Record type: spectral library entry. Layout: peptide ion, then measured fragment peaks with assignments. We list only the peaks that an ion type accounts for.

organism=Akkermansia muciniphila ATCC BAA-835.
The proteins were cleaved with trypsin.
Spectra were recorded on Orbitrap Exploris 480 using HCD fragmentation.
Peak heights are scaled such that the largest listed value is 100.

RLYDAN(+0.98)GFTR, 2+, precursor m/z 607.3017
<peaks>
112.087|14 = imm(R-NH3)
120.081|20 = imm(F)
157.109|18 = y1-H2O
158.092|10 = y1-NH3
175.119|54 = y1
259.140|15 = y2-NH3
298.140|8 = y5^2+
480.256|100 = y4
531.253|14 = b4-NH3
548.283|100 = b4
577.283|8 = y5-H2O
595.282|12 = y5
598.783|90 = parent-NH3^2+
619.315|19 = b5
666.323|72 = y6
717.310|10 = b6-NH3
734.346|84 = b6
781.356|11 = y7
791.372|19 = b7
938.441|18 = b8
944.407|12 = y8
1057.492|22 = y9
</peaks>
Certainty: 0.99

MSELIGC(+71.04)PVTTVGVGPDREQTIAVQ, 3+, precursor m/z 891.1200
<peaks>
130.050|39 = y1-NH3
147.076|100 = y1
219.080|5 = b2
246.145|34 = y2
317.182|10 = y3
330.111|9 = b3-H2O
330.165|9 = SEL internal
348.122|19 = b3
433.210|8 = a4
461.206|29 = b4
546.297|6 = a5
556.278|4 = b5-H2O
574.291|12 = b5
631.312|5 = b6
777.366|6 = a7
805.359|14 = b7
1001.483|5 = b9
1156.598|8 = y10
1213.620|11 = y11
1369.694|7 = y13
</peaks>
Certainty: 0.90

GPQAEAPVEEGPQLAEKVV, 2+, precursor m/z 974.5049
<peaks>
101.071|23 = imm(Q)
127.086|7 = a2
226.119|15 = PQ internal
283.140|18 = b3
326.182|8 = a4
345.249|8 = y3
354.177|26 = b4
426.198|7 = PQAE internal
455.224|8 = a5
465.209|15 = b5-H2O
466.194|8 = b5-NH3
483.220|24 = b5
526.262|11 = a6
536.249|12 = b6-H2O
537.231|11 = b6-NH3
554.257|44 = b6
750.377|7 = b8
883.530|7 = y8
940.546|15 = y9
965.492|6 = parent-H2O^2+
1069.583|9 = y10
1198.633|12 = y11
1394.754|100 = y13
1465.789|34 = y14
1594.827|11 = y15
1665.871|10 = y16
</peaks>
Certainty: 0.99

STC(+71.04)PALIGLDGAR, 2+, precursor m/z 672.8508
<peaks>
141.104|2 = PA-CO internal
143.119|2 = IG-CO internal
161.094|3 = a2
169.097|6 = PA internal
171.115|2 = IG internal
175.121|3 = y1
189.089|3 = b2
272.109|2 = C(+71.04)P internal
282.181|6 = PAL internal
303.178|16 = y3
343.143|7 = C(+71.04)PA internal
345.123|16 = b3-H2O
363.134|5 = b3
395.269|2 = PALI internal
418.208|2 = y4
456.226|4 = C(+71.04)PAL internal
491.788|11 = y10^2+
531.289|3 = y5
570.301|2 = y6-H2O
578.811|10 = y11^2+
588.310|36 = y6
626.299|2 = b6-H2O
701.395|31 = y7
814.479|17 = y8
885.514|13 = y9
965.544|3 = y10-NH3
982.569|100 = y10
1156.608|7 = y11
</peaks>
Certainty: 0.90

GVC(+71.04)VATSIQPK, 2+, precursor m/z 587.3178
<peaks>
101.071|7 = imm(Q)
129.102|64 = a2
147.112|6 = y1
157.097|11 = b2
226.119|23 = QP internal
226.154|4 = y2-H2O
244.166|36 = y2
246.127|32 = VC(+71.04)-CO internal
274.122|15 = VC(+71.04) internal
303.147|3 = a3
329.181|3 = SIQ internal
331.143|27 = b3
345.159|7 = C(+71.04)VA internal
354.214|8 = y3-H2O
355.198|15 = y3-NH3
372.224|8 = y3
373.211|3 = ATSI internal
485.309|4 = y4
500.270|3 = y9-H2O^2+
509.275|8 = y9^2+
572.341|13 = y5
673.388|33 = y6
726.415|7 = y7-H2O
727.401|4 = y7-NH3
744.425|100 = y7
825.484|3 = y8-H2O
843.494|41 = y8
1017.541|23 = y9
</peaks>
Certainty: 0.90